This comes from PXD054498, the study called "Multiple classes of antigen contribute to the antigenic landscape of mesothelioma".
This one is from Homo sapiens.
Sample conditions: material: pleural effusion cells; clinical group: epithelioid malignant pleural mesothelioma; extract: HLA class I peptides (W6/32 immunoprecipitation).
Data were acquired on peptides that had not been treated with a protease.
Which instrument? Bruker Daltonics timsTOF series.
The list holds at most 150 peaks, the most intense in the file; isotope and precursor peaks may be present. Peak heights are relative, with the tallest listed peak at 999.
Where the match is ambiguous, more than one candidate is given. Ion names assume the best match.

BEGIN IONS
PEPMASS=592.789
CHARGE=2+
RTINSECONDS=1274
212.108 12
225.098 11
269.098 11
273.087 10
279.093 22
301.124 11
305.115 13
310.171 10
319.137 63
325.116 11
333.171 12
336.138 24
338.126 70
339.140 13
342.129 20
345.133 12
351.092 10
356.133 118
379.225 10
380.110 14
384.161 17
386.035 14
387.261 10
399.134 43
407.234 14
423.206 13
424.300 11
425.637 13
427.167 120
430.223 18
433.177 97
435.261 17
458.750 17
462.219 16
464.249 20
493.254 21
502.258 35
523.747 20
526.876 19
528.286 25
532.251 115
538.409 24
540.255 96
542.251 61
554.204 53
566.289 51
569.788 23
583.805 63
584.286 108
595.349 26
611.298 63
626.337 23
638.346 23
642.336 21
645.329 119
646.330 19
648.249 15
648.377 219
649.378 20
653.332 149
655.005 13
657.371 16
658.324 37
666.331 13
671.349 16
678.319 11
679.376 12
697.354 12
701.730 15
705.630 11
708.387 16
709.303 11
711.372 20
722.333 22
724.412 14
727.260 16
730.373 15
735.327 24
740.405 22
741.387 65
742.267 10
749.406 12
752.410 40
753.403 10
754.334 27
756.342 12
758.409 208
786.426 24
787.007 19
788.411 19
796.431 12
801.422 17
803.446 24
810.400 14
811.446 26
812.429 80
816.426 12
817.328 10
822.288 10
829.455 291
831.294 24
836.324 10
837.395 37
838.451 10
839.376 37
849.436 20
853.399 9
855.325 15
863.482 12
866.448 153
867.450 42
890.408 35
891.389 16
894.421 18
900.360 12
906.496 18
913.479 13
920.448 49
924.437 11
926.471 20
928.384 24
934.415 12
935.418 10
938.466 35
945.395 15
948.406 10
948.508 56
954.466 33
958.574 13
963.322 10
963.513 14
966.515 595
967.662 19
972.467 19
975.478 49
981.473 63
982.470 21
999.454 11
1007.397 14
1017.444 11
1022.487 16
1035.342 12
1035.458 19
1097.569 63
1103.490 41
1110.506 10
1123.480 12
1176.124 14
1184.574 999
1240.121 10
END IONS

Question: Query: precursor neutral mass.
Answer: 1183.563 Da, the result of (m/z minus 1.00728) times 2.

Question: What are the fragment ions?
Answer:
  319.14 y2
  433.18 y3
  532.25 y4
  645.33 y5
  758.41 y6
  829.46 y7
  966.52 y8
  1097.57 y9
  356.13 b3
  427.17 b4
  540.26 b5
  653.33 b6
  752.41 b7
  866.45 b8
  502.26 b9^2
  301.12 y2-H2O
  741.39 y6-NH3
  812.43 y7-NH3
  338.13 b3-H2O
  849.44 b8-NH3
  493.25 b9-H2O^2
  724.41 a7
  838.45 a8
  583.81 p-H2O^2
  584.29 p-NH3^2
  1184.57 p
  435.26 int. HALL
  646.33 y5 13C
  753.40 b7 13C
  867.45 b8 13C

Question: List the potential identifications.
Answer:
- SMHALLVNHY | high, 99%

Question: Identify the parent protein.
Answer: All-trans-retinol 13,14-reductase (RETSAT, Q6NUM9), residues 276 to 285.

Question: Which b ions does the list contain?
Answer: b3, b4, b5, b6, b7, b8 and b9.

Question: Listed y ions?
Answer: y2, y3, y4, y5, y6, y7, y8 and y9.